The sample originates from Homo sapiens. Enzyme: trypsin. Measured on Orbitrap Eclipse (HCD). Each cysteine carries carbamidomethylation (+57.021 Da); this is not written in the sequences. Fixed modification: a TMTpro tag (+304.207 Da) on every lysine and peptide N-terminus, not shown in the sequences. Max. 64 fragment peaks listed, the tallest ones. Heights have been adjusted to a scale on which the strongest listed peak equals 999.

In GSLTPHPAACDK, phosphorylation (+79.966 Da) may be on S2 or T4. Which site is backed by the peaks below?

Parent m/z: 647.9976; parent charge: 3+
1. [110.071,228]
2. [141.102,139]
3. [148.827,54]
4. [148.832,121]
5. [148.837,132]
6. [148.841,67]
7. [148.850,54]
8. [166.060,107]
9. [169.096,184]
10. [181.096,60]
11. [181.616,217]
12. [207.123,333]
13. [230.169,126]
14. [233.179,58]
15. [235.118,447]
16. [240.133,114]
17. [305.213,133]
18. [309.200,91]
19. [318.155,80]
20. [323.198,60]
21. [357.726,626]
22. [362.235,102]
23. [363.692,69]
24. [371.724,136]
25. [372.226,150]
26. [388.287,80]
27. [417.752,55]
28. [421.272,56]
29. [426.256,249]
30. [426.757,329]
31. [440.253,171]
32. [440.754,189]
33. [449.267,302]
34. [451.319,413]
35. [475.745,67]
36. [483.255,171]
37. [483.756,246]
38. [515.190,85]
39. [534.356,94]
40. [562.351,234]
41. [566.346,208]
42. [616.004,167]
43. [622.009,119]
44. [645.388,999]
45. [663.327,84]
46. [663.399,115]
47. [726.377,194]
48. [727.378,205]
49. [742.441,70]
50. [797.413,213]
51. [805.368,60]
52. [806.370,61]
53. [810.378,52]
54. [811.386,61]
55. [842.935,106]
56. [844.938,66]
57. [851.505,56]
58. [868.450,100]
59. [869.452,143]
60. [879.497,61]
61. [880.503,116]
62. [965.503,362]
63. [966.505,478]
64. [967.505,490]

Putting the modification on T4 matches b2 at 449.267 and b3 at 562.351; putting it on S2 does not. Localized to T4: GSLT(ph)PHPAACDK.

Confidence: 0.99
Fragment matches:
mz,ion
110.071,immonium H
240.133,int PAA
305.213,cleaved tag
362.235,b1
363.692,y3++
421.272,a2
440.253,b6-H3PO4++
440.754,b6-H3PO4++ isotope
449.267,b2
451.319,y1
483.255,y6++
515.190,int PAACD
534.356,a3
562.351,b3
566.346,y2
645.388,b4-H3PO4
726.377,y3
742.441,b5-H3PO4
797.413,y4
868.450,y5
879.497,b6-H3PO4
965.503,y6